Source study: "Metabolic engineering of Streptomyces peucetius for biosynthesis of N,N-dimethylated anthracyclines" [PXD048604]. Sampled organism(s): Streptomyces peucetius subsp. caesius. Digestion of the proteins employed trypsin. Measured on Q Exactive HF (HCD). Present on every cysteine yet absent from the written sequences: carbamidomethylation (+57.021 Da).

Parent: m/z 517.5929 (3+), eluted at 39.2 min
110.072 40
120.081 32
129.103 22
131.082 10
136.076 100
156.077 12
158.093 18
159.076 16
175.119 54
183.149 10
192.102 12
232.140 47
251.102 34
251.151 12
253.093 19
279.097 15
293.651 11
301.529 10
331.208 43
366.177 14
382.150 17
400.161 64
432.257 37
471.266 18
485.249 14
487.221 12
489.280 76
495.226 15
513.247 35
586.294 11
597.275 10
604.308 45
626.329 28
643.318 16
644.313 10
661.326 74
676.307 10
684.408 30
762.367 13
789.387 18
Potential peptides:
- FDHILYTGN(+0.98)GTVGR (prob. 99%)
Mods: deamidation on N9 | Monoisotopic mass: 1549.7525 Da | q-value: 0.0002 | Protein's organism: Streptomyces peucetius | Residues whose order the peaks leave open: F1-H3
Peak identities:
imm(Y)	136.076
y_5	489.280
y_7	661.326
b_3	400.161
y_1	175.119
y_2	232.140
y_6	604.308
y_3	331.208
imm(H)	110.072
y_4	432.257
b_4	513.247
imm(F)	120.081
b_5	626.329
int(DH)	253.093
b_6	789.387
y_5-H2O	471.266
y_1-NH3	158.093
b_3-H2O	382.150
int(TG)	159.076
y_7-H2O	643.318
a_4	485.249
int(DHI)	366.177
y_8	762.367
int(HI)	251.151
y_6-H2O	586.294
y_6-H2O^2	293.651
int(TG-CO)	131.082